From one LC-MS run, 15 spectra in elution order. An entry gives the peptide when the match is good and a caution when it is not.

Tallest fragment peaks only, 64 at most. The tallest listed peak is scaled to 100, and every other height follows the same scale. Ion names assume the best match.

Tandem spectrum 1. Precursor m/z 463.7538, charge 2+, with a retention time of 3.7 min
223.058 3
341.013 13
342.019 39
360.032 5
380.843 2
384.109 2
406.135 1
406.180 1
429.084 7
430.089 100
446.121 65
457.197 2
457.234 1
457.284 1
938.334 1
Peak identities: no assignments
Rank 1: unassigned
Measured neutral mass: 925.493 Da

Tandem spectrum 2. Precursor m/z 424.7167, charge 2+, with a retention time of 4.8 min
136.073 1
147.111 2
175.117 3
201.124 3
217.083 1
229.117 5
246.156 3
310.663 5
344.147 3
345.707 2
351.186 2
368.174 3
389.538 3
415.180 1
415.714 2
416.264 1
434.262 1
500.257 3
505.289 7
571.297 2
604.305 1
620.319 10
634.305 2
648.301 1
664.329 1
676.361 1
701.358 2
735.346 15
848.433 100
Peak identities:
ion	m/z
y1 +R	175.117
y3 +MK	434.262
y4 +A	505.289
y5 +D	620.319
y5²⁺	310.663
y6 +D	735.346
y6²⁺	368.174
b2 +LD	229.117
b3 +D	344.147
b4 +A	415.180
a2	201.124
prec-H2O²⁺	415.714
prec	848.433
Rank 1: LDDAMKR, probability 0.85
Molecular formula: C34H61N11O12S; Explained intensity: 85%; Measured neutral mass: 847.419 Da

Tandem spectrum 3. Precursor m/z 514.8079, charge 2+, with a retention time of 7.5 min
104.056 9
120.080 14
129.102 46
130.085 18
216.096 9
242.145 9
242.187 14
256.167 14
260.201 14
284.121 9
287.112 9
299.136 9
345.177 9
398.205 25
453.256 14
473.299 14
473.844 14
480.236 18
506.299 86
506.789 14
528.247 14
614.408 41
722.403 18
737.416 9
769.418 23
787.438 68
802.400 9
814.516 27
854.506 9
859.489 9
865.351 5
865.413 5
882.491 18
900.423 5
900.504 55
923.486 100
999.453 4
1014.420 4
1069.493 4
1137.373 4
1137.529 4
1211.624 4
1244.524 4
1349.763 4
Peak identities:
ion	m/z
y2 +LK	260.201
y5 +AAA	473.299
y8 +NAE	787.438
y9 +I	900.504
b2 +KI	242.187
b8	769.418
b9 +L	882.491
y1-H2O	129.102
y1-NH3	130.085
a9	854.506
prec-NH3²⁺	506.299
int(AAL)	256.167
Rank 1: KINAEAAALK, probability 0.75
Measured neutral mass: 1027.601 Da

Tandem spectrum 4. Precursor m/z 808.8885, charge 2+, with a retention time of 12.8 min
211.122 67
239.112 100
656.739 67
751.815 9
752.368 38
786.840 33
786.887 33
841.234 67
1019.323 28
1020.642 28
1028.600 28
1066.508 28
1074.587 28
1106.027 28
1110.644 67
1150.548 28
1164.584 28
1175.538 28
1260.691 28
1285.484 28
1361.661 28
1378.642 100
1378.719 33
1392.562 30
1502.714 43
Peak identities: no assignments
Rank 1: unassigned
Measured neutral mass: 1615.762 Da

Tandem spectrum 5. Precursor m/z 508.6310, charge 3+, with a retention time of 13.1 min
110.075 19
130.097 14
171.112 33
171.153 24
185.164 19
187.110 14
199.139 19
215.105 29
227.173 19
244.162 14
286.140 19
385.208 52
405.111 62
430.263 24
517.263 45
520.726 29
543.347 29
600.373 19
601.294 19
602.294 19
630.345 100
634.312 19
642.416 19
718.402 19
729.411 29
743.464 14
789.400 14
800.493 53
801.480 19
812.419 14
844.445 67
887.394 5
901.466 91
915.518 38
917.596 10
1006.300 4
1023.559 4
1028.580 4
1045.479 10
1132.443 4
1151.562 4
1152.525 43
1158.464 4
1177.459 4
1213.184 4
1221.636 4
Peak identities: no assignments
Rank 1: not identified
Measured neutral mass: 1522.871 Da
Several fragments fit a peptide of similar m/z: IGDVISDAPK/2 at m/z 507.78, with b2 171.112, b3 286.140, b4 385.208, y5 517.263, y6 630.345, y7 729.411, y8 844.445, y9 901.466

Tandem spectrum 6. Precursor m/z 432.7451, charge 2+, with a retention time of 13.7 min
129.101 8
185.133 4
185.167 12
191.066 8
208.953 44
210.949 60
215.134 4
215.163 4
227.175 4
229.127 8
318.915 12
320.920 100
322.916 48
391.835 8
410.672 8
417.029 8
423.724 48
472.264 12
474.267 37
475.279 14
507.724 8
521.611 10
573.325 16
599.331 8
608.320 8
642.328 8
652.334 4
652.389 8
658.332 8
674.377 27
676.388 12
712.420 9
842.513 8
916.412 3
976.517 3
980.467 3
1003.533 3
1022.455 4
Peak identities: no assignments
Rank 1: unidentified
Measured neutral mass: 863.476 Da

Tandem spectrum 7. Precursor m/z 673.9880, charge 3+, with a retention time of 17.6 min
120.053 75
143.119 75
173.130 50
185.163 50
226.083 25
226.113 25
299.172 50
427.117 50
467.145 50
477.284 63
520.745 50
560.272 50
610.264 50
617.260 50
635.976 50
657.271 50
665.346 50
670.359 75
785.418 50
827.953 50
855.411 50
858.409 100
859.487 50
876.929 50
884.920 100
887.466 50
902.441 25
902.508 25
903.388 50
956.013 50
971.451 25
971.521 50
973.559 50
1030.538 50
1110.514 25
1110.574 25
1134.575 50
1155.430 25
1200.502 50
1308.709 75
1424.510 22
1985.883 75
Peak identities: no assignments
Rank 1: no peptide assigned
Measured neutral mass: 2018.942 Da

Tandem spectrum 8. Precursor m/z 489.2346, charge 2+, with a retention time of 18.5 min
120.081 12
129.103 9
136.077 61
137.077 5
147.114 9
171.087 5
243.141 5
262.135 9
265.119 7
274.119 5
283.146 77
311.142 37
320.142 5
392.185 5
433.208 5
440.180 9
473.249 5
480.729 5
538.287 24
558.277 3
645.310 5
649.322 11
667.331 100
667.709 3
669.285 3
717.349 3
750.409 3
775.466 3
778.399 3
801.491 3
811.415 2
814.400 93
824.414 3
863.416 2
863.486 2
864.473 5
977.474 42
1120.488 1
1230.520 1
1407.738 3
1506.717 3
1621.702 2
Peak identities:
ion	m/z
y1 +K	147.114
y2 +D	262.135
y4 +YL	538.287
y5 +E	667.331
y6 +F	814.400
b2 +YF	311.142
b3 +E	440.180
y1-H2O	129.103
y5-H2O	649.322
a2	283.146
prec-NH3²⁺	480.729
int(YLD)	392.185
immonium F	120.081
immonium Y	136.077
Rank 1: YFEYLDK, probability 0.80
Measured neutral mass: 976.455 Da

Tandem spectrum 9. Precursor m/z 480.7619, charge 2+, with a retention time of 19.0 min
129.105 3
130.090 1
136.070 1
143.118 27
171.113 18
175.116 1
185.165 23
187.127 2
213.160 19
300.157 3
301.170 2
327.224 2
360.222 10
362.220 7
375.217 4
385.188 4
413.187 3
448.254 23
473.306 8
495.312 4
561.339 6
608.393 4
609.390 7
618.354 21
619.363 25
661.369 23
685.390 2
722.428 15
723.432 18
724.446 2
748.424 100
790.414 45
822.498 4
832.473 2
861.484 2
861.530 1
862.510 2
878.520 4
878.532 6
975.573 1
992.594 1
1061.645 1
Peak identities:
ion	m/z
y4	360.222
y5 +I	473.306
y7 +GM	661.369
y8 +E	790.414
b2 +GI	171.113
b3 +E	300.157
a2	143.118
Rank 1: GIEGMIAAAK, probability 0.65
Measured neutral mass: 959.509 Da

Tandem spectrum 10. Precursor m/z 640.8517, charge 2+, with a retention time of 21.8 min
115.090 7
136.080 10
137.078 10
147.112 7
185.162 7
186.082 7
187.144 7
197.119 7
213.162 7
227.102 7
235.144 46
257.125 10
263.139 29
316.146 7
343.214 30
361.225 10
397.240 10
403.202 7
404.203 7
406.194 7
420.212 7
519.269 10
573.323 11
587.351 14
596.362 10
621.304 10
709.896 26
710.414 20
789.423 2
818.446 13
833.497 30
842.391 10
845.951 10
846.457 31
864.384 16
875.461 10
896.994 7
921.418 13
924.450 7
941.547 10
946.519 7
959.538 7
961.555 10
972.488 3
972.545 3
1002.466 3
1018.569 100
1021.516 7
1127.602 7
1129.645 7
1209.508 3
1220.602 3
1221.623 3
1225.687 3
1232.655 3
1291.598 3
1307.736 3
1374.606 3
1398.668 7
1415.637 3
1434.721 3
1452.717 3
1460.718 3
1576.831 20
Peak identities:
ion	m/z
y1 +K	147.112
y5	587.351
y7 +FV	833.497
y8 +Q	961.555
y9 +G	1018.569
b2 +YV	263.139
a2	235.144
Rank 1: YVGQFVQALQK, probability 0.50
Measured neutral mass: 1279.689 Da

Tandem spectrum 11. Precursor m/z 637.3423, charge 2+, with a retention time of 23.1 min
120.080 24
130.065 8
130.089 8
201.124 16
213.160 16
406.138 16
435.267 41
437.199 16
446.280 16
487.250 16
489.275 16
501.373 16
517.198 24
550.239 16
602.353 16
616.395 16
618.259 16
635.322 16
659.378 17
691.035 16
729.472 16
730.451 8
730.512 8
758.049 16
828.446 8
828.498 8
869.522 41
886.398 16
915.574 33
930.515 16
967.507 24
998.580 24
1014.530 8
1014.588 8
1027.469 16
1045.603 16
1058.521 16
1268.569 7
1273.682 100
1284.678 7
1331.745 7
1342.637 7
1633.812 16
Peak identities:
ion	m/z
y4	501.373
y5 +D	616.395
y7 +WI	915.574
b8	886.398
y1-NH3	130.089
prec	1273.682
Rank 1: GGDEWIDLKLK, probability 0.70
Measured neutral mass: 1272.670 Da

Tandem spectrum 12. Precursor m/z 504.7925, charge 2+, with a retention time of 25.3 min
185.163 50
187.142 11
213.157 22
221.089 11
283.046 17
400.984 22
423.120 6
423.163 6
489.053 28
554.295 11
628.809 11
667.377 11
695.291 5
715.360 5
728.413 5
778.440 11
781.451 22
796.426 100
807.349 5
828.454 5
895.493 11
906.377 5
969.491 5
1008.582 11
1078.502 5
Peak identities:
ion	m/z
y4	554.295
y5 +L	667.377
y6 +E	796.426
y7 +V	895.493
b2 +LV	213.157
a2	185.163
Rank 1: LVELMYIK, probability 0.85
Molecular formula: C48H81N9O12S; Explained intensity: 51%; Measured neutral mass: 1007.570 Da

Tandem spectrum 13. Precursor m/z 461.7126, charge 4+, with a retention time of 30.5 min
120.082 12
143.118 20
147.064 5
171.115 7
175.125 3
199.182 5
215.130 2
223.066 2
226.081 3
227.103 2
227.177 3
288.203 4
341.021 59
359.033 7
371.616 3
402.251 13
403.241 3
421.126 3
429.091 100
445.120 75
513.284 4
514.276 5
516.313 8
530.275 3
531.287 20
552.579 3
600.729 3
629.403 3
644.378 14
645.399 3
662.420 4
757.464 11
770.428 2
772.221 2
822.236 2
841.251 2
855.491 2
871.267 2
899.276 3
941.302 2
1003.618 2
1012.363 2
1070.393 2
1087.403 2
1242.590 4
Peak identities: no assignments
Rank 1: not identified
Measured neutral mass: 1842.821 Da

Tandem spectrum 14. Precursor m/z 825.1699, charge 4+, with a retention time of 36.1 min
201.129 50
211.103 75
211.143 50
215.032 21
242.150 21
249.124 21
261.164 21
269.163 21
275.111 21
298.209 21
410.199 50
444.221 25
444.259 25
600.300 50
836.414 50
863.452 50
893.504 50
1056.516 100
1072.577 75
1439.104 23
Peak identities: no assignments
Rank 1: unassigned
Measured neutral mass: 3296.650 Da

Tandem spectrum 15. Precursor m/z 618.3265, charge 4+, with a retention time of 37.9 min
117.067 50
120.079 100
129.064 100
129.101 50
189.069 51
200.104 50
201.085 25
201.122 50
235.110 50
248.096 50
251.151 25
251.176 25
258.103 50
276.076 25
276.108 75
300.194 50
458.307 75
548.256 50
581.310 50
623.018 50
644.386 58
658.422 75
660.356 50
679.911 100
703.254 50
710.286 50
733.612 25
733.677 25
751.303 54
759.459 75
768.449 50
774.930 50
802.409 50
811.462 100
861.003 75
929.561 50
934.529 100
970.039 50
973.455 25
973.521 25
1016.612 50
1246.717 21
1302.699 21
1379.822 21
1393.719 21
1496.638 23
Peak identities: no assignments
Rank 1: none found
Measured neutral mass: 2469.277 Da

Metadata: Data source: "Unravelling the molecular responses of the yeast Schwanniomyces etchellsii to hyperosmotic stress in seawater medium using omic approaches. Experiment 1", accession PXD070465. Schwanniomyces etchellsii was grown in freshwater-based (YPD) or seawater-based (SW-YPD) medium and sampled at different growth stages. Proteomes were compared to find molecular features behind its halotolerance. Sample conditions: organism: Schwanniomyces etchellsii; strain: CECT 11406; material: yeast cells. Proteolytic enzyme: trypsin. Data acquired on TripleTOF 6600+.